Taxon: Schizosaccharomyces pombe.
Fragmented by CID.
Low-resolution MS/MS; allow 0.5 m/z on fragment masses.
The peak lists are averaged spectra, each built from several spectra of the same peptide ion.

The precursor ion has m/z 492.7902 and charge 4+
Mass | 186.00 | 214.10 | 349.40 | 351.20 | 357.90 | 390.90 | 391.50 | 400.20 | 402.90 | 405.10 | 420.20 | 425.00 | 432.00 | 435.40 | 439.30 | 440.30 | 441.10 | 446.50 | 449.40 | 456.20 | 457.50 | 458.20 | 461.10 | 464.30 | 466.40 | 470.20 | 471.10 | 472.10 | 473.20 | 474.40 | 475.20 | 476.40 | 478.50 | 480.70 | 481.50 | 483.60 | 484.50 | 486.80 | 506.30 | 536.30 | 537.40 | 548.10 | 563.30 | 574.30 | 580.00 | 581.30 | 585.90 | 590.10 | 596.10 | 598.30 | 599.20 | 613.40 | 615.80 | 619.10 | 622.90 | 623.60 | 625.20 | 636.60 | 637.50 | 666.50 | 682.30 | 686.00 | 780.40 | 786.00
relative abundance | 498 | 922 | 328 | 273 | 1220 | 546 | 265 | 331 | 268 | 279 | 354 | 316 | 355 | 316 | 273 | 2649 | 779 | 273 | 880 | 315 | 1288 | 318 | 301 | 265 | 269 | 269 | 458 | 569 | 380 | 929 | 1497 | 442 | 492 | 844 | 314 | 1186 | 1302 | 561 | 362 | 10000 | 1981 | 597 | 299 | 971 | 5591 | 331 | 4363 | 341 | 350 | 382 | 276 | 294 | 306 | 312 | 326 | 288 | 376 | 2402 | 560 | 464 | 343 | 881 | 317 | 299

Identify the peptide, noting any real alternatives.
NVIATVVTVPVAELHHIR
Certainty: 0.99
Alternatives: nothing close

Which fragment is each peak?
214.10 = b2 | 357.90 = y9 3+ | 440.30 = b9-H2O 2+ | 449.40 = b9 2+ | 536.30 = y9 2+ | 585.90 = y10 2+ or y16 3+ | 598.30 = b6 | 636.60 = y11 2+ | 686.00 = y12 2+

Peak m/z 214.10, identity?
m/z 214.10 is labelled b2, which refers to the first 2 residues (NV), charge 1+.